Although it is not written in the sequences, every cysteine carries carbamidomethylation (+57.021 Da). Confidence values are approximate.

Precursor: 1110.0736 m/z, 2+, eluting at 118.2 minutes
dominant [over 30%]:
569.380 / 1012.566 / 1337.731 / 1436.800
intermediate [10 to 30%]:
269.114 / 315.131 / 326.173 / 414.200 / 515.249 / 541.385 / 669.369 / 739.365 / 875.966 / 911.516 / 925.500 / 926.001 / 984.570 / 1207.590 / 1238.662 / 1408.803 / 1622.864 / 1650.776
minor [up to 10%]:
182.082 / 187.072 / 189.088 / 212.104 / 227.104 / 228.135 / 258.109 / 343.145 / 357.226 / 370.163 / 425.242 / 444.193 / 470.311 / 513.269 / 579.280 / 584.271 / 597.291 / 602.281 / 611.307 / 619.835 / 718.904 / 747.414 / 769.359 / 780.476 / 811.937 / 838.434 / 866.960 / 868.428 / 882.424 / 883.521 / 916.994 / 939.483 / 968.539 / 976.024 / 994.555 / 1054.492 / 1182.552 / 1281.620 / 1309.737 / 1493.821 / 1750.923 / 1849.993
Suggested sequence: SIRLVPNMTPEVVGEQVTSY (high, 99%)
Modifications: none | Chemical formula: C97H159N25O32S | Share of listed intensity explained: 89% | Cleavages seen: 15 of 19 | Species: Homo sapiens
What each peak is: 182.082 y1; 187.072 int GE; 189.088 int TS; 212.104 int PN; 227.104 int PE; 228.135 int QV; 258.109 int EQ; 269.114 y2; 315.131 int GEQ; 326.173 int PEV; 343.145 int PNM; 357.226 b3; 370.163 y3; 414.200 int VGEQ; 425.242 int PEVV; 444.193 int PNMT; 470.311 b4; 541.385 a5; 569.380 b5; 579.280 y5-H2O; 597.291 y5; 611.307 int PEVVGE; 619.835 b11^2+; 669.369 b12^2+; 718.904 b13^2+; 747.414 b14^2+; 780.476 b7; 811.937 b15^2+; 866.960 b16-H2O^2+; 875.966 b16^2+; 882.424 y8; 883.521 a8; 911.516 b8; 916.994 b17-NH3^2+; 925.500 b17^2+; 926.001 b17^2+ isotope; 976.024 b18^2+; 984.570 a9; 994.555 b9-H2O; 1012.566 b9; 1207.590 y11; 1238.662 b11; 1309.737 a12; 1337.731 b12; 1408.803 a13; 1436.800 b13; 1493.821 b14; 1622.864 b15; 1650.776 y15; 1750.923 b16; 1849.993 b17

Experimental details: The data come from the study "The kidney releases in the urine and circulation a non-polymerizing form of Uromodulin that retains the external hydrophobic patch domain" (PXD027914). The biological material was derived from Homo sapiens. Recorded for this sample: method: Orbitrap Fusion Lumos, chymotrypsin digest, EThcD. The proteins had been digested by chymotrypsin. Fragmentation used: HCD.